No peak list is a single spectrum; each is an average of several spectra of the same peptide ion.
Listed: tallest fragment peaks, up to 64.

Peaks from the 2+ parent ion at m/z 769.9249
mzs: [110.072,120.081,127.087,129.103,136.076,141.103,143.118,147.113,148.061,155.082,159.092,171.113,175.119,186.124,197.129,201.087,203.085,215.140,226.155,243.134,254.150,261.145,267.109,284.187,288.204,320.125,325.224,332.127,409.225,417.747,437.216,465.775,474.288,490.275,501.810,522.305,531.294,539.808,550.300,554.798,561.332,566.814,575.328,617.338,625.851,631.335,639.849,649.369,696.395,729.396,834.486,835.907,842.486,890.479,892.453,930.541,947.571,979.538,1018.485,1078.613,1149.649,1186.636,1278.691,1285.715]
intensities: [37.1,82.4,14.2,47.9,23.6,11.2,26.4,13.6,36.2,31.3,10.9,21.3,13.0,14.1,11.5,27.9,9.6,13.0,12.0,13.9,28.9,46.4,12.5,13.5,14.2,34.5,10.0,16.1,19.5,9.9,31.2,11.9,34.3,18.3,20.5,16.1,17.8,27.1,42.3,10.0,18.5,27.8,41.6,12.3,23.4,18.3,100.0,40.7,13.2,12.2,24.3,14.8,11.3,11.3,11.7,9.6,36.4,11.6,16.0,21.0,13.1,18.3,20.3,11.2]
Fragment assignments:
* 147.11 = y1+
* 1186.64 = y11+
* 155.08 = b2+
* 254.15 = b3+
* 129.10 = y1-H2O+
* 127.09 = a2+
* 226.16 = a3+
Top hit: GPVVDENALIAALQ(+0.98)K
Chance of being right: 0.90
Mods: deamidation on Q14
Backbone bonds with an ion: 4 of 14
Source protein: Glyoxylate/hydroxypyruvate reductase B (ghrB, P37666)
Residues the ladder does not order: G1-P2, D5-Q14

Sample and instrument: Taxonomy: Escherichia coli. Peptides were fragmented with HCD.